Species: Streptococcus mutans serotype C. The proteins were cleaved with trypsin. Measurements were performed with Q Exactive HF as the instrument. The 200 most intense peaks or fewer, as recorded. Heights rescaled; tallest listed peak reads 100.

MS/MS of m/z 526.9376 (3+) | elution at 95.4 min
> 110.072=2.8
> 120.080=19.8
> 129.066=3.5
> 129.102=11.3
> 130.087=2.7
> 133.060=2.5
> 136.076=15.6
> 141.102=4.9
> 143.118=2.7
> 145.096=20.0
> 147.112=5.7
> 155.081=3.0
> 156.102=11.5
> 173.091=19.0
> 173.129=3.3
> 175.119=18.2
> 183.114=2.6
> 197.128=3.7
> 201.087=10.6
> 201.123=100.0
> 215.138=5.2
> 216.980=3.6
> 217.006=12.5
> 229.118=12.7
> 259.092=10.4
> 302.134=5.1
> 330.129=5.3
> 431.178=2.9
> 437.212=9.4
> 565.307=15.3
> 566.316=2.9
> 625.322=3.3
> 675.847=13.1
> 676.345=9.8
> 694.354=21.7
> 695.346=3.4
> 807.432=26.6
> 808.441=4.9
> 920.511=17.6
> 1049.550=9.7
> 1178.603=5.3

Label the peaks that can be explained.
175.119 = y1, 437.212 = y3, 565.307 = y4, 694.354 = y5, 807.432 = y6, 920.511 = y7, 1049.550 = y8, 1178.603 = y9, 625.322 = y10^2+, 675.847 = y11^2+, 229.118 = b2, 201.123 = a2, 145.096 = internal-TA-CO, 155.081 = internal-TA-H2O, 173.091 = internal-TA, 197.128 = internal-IT-H2O, 201.087 = internal-AE, 215.138 = internal-IT, 259.092 = internal-EE, 302.134 = internal-TAE, 330.129 = internal-AEE, 431.178 = internal-TAEE, 120.080 = immonium F, 676.345 = y11^2+ iso1, 808.441 = y6 iso1

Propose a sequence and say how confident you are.
DITAEELLEKFDR
Confidence: almost certain

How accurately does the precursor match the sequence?
theoretical_mz=526.9385; error=-1.7 ppm.

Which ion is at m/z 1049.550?
It is y8 at m/z 1049.550: the last 8 residues (ELLEKFDR), charge 1+.